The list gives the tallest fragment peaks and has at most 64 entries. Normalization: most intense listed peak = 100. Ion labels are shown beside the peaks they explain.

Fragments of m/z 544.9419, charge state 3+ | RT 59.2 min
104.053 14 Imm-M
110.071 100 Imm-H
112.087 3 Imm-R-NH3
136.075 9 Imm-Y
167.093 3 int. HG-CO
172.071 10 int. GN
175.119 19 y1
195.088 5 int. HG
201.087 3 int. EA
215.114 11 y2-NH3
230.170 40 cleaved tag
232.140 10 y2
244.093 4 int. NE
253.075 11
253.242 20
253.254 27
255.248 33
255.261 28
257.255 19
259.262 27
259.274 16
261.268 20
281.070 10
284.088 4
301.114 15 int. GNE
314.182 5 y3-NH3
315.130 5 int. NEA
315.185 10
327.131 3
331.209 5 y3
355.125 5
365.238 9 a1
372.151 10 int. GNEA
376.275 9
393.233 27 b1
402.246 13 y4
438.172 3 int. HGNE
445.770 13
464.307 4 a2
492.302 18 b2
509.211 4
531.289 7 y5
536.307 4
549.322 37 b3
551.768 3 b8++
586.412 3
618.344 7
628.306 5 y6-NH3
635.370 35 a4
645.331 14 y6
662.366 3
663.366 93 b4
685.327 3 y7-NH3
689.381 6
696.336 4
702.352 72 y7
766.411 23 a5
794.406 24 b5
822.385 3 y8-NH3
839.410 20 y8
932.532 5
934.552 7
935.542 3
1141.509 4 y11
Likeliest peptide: (+229.16)-YVGNMHGNEAVGR (confident)
PTMs: a TMT 6/10/11-plex tag on the N-terminus
Formula: C66[13C]4H110N21[15N]O21S
Monoisotopic mass: 1631.8041 Da
Mass error: -0.1 ppm
Share of listed intensity explained: 70%
Bond coverage: 12 of 12
Precursor neutral mass: 1631.804 Da

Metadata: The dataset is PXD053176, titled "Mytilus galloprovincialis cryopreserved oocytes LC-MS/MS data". The biological source of the sample is Mytilus galloprovincialis. Recorded for this sample: material: oocytes; multiplexed conditions: seawater control, DMSO 1.5 M, ethylene glycol 1.5 M, each cryoprotectant with flash freezing or monitored slow freezing; fraction: 3. Digestion of the proteins employed trypsin. Tandem mass spectra were obtained on LTQ Orbitrap Elite.